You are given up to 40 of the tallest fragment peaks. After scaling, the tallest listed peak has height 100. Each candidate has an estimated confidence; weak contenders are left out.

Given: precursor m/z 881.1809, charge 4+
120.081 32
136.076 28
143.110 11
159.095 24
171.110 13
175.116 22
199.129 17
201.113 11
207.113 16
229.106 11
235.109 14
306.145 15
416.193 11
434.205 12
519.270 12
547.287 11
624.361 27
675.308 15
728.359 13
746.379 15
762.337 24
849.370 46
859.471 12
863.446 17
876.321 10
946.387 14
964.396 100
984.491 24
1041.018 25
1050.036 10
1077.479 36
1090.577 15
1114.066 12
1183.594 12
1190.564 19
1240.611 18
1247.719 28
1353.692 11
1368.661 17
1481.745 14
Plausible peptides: unassigned

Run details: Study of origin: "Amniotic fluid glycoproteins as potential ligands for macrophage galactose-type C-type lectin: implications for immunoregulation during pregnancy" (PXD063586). The sample was obtained from Homo sapiens. Recorded for this sample: material: amniotic fluid. Digestion was done with trypsin. Spectrometer: Orbitrap Exploris 480.